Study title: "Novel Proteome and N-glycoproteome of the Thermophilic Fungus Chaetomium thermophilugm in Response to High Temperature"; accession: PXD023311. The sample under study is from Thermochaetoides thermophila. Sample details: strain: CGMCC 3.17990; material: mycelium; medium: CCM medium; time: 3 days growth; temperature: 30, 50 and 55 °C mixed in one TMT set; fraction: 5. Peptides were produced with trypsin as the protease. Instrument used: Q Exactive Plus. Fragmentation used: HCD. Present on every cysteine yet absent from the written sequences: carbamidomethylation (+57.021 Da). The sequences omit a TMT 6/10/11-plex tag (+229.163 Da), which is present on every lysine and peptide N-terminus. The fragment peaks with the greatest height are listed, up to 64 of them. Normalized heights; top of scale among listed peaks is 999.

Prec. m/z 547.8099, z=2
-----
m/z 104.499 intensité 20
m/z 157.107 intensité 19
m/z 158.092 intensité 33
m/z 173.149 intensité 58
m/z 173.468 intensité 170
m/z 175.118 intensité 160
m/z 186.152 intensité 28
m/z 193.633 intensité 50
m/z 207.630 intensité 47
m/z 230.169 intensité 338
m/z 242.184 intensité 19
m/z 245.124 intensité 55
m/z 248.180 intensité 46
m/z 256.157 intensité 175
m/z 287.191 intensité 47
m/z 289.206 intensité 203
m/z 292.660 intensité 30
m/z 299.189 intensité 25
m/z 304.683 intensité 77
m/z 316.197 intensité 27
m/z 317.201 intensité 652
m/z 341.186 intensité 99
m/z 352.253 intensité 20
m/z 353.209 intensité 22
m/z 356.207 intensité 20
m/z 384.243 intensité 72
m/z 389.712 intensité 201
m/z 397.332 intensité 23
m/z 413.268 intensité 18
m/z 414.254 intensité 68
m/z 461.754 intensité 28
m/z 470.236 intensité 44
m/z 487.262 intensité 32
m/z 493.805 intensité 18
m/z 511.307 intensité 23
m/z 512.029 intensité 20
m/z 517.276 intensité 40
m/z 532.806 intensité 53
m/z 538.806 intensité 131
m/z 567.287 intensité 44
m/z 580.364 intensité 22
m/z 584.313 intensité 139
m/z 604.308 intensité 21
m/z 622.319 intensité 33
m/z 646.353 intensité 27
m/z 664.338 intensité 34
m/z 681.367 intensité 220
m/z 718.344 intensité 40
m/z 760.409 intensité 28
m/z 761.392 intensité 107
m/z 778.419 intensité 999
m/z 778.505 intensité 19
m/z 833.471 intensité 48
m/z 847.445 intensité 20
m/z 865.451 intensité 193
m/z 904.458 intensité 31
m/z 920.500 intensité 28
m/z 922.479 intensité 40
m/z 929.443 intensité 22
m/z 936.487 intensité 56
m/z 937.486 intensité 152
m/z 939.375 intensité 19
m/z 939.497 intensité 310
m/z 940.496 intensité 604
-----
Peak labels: 778.419 -> y7, 317.201 -> b1, 230.169 -> cleaved tag, 681.367 -> y6, 289.206 -> a1, 389.712 -> y7++, 175.118 -> y1, 584.313 -> y5, 538.806 -> precursor-H2O++, 761.392 -> y7-NH3, 341.186 -> y6++, 414.254 -> b2, 245.124 -> y2-NH3, 833.471 -> b6, 567.287 -> y5-NH3, 470.236 -> y4-NH3, 517.276 -> int PPPPQ, 664.338 -> y6-NH3, 158.092 -> y1-NH3, 487.262 -> y4, 292.660 -> y5++, 760.409 -> y7-H2O, 920.500 -> b7, 511.307 -> b3, 604.308 -> int PPPPQS, 157.107 -> y1-H2O
Candidate peptides:
- SPPPPQSR: 0.95
Mods: only the fixed ones | Theoretical neutral mass: 1093.6083 Da | Mass error: -2.8 ppm | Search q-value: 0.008 | Species: Chaetomium thermophilum | Stretches of unproven order: P5-Q6